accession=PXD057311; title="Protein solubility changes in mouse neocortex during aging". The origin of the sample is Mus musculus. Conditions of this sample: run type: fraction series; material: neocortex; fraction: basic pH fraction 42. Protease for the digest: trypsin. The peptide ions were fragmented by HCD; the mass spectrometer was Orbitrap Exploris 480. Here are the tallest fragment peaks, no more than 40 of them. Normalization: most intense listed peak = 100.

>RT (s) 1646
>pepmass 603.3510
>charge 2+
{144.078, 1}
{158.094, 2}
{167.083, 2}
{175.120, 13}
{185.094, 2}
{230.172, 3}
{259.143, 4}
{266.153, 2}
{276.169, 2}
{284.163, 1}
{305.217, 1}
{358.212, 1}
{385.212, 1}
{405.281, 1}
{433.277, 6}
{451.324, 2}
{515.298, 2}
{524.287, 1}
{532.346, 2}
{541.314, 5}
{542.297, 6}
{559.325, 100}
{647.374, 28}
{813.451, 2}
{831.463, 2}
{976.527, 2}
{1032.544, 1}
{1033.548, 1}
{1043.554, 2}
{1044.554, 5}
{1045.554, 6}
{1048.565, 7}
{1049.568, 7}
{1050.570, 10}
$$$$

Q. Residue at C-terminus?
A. R (arginine).

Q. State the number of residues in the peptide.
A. A total of 8 residues.

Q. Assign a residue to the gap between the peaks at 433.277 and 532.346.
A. The gap is 99.069, which matches valine (V), residue mass 99.068.

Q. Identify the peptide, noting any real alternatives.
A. (+304.21)-QVDPSVTR [confident]

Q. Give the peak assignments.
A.
158.094  y1-NH3
167.083  int PS-H2O
175.120  y1
185.094  int PS
259.143  y2-NH3
266.153  int PSV-H2O
276.169  y2
284.163  int PSV
305.217  cleaved tag
358.212  y3-NH3
385.212  int PSVT
405.281  a1
433.277  b1
532.346  b2
541.314  y5-H2O
542.297  y5-NH3
559.325  y5
647.374  b3
813.451  b5-H2O
831.463  b5

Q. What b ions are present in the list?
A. b1, b2, b3 and b5.